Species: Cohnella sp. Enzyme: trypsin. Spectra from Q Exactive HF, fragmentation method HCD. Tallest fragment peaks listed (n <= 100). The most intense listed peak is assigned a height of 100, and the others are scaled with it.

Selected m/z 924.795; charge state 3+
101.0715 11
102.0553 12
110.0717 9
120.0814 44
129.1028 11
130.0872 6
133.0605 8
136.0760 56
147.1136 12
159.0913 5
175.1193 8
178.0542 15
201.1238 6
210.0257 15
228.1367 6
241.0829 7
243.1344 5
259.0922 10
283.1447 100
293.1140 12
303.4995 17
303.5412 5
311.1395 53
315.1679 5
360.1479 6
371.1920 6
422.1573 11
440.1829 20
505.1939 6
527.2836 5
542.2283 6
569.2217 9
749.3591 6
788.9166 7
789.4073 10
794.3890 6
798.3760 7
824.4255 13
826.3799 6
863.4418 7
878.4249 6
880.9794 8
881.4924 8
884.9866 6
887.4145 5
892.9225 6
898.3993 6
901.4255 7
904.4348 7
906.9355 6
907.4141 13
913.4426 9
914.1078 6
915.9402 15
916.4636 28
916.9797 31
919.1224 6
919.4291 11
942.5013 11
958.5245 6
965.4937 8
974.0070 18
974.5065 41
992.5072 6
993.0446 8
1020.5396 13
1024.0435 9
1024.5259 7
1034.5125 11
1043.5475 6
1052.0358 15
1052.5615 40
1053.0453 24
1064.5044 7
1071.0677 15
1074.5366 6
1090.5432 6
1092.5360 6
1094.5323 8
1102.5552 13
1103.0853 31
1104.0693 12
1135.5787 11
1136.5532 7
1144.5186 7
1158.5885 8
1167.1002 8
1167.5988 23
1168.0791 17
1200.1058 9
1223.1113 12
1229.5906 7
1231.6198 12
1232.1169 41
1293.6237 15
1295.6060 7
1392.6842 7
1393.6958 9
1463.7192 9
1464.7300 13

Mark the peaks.
y1 +K = 147.1136 | y9 = 1064.5044 | y10 +A = 1135.5787 | y12 +GT = 1293.6237 | y13 +V = 1392.6842 | y14 +A = 1463.7192 | y15^2+ +I = 788.9166 | y16^2+ +A = 824.4255 | y17^2+ +L = 880.9794 | y19^2+ +DA = 974.0070 | y21^2+ +GV = 1052.0358 | y22^2+ +T = 1102.5552 | y23^2+ +E = 1167.1002 | y24^2+ +E = 1231.6198 | b2 +FY = 311.1395 | b3 +E = 440.1829 | b4 +E = 569.2217 | y1-H2O = 129.1028 | y1-NH3 = 130.0872 | y19-NH3^2+ = 965.4937 | y21-NH3^2+ = 1043.5475 | y23-NH3^2+ = 1158.5885 | y24-NH3^2+ = 1223.1113 | a2 = 283.1447 | precursor-NH3^3+ = 919.1224 | internal AVG = 228.1367 | internal KGE = 315.1679 | internal DALA = 371.1920 | internal YEE = 422.1573 | imm E = 102.0553 | imm H = 110.0717 | imm F = 120.0814 | imm Y = 136.0760 | y19^2+ iso1 = 974.5065 | y13 iso1 = 1393.6958 | y14 iso1 = 1464.7300

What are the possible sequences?
FYEETGVDALAIAVGTAHGM[Oxidation]YKGEVK
Probability correct: 99%

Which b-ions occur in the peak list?
b2, b3 and b4.

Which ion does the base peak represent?
m/z 283.1447 corresponds to a2, i.e. the first 2 residues (FY), charge 1+, minus CO.

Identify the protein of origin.
Class II fructose-1,6-bisphosphate aldolase (fba, A0ABT6TRJ3, Cohnella hashimotonis), residues 163 to 188.